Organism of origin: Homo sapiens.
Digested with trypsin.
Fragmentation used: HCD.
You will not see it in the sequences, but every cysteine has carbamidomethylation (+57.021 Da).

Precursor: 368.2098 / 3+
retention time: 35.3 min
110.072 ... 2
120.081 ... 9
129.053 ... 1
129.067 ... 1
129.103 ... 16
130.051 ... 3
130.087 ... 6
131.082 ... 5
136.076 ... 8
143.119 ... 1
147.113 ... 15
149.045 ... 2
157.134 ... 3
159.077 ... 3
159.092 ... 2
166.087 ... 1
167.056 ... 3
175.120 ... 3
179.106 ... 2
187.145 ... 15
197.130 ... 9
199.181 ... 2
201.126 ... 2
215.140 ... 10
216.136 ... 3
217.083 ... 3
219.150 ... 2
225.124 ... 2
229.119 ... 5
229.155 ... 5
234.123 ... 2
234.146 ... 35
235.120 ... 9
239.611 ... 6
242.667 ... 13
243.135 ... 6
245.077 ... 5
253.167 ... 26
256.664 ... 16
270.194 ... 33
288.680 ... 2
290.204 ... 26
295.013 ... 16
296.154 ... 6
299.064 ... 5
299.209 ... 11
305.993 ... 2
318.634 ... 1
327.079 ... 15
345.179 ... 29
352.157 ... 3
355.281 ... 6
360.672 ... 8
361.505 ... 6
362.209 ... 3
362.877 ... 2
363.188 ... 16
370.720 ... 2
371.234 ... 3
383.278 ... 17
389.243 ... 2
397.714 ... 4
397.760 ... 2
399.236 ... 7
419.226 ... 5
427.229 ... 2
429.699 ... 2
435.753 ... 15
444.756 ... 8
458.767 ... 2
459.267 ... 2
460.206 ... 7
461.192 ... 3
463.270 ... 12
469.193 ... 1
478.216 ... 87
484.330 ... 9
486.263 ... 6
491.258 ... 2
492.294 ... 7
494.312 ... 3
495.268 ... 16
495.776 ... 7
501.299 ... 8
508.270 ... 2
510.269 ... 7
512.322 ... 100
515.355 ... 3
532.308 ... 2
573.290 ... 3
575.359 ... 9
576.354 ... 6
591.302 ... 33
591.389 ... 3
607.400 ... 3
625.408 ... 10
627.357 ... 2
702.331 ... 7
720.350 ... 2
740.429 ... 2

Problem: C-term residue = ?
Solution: Lysine (K).

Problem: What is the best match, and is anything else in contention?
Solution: LRIELDESK
How sure: 0.99

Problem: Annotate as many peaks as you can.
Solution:
| m/z | ion |
|---|---|
| 147.113 | y1 +K |
| 234.146 | y2 +S |
| 363.188 | y3 +E |
| 478.216 | y4 +D |
| 239.611 | y4^2 |
| 591.302 | y5 +L |
| 296.154 | y5^2 |
| 720.350 | y6 +E |
| 360.672 | y6^2 |
| 495.268 | y8^2 +RI |
| 270.194 | b2 +LR |
| 383.278 | b3 +I |
| 512.322 | b4 +E |
| 256.664 | b4^2 |
| 625.408 | b5 +L |
| 740.429 | b6 +D |
| 370.720 | b6^2 |
| 129.103 | y1-H2O |
| 130.087 | y1-NH3 |
| 216.136 | y2-H2O |
| 345.179 | y3-H2O |
| 460.206 | y4-H2O |
| 461.192 | y4-NH3 |
| 573.290 | y5-H2O |
| 702.331 | y6-H2O |
| 486.263 | y8-H2O^2 |
| 253.167 | b2-NH3 |
| 494.312 | b4-H2O |
| 607.400 | b5-H2O |
| 355.281 | a3 |
| 484.330 | a4 |
| 362.209 | precursor-H2O^3 |
| 201.126 | LD-CO internal |
| 215.140 | IE-CO internal |
| 217.083 | ES internal |
| 225.124 | IE-H2O internal |
| 229.119 | LD internal |
| 243.135 | IE internal |
| 245.077 | DE internal |
| 399.236 | RIE internal |

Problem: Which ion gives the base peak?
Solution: m/z: 512.322 | Ion: b4 | Description: the first 4 residues (LRIE), charge 1+

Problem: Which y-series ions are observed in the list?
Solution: y1, y2, y3, y4, y5, y6 and y8.

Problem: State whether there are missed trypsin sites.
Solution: Cleavage was missed after R2, for a total of 1.